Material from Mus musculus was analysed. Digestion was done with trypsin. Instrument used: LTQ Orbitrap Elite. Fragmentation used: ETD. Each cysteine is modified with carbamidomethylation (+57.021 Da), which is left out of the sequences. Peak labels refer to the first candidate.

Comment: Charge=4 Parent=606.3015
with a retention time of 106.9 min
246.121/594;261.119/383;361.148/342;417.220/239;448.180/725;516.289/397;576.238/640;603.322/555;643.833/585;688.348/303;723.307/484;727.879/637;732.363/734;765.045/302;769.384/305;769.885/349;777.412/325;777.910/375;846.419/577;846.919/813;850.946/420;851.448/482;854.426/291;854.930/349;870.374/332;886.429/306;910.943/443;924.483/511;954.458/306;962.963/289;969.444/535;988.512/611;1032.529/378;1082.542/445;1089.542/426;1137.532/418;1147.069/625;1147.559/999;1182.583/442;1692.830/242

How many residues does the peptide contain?
The peptide is 21 residues long.

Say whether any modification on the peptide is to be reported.
No, there is none to report.

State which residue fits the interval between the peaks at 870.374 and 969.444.
The match is valine (V): gap 99.070, residue mass 99.068.

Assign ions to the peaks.
246.121: z2, 261.119: c2, 361.148: z3, 417.220: c3, 448.180: z4, 516.289: c4, 576.238: z5, 603.322: c5, 643.833: c11(2+), 688.348: c18(3+), 723.307: z6, 727.879: c13(2+), 732.363: c6, 765.045: c20(3+), 769.384: z13(2+), 769.885: z13(2+) isotope, 777.412: c14(2+), 777.910: c14(2+) isotope, 846.419: z15(2+), 846.919: z15(2+) isotope, 850.946: c15(2+), 851.448: c15(2+) isotope, 870.374: z7, 910.943: z16(2+), 924.483: c16(2+), 954.458: z17(2+), 969.444: z8, 988.512: c17(2+), 1089.542: c19(2+), 1137.532: z10, 1692.830: z15+H

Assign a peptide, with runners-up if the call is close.
NERVSEGPRPFAPVFFQSDDK (99%)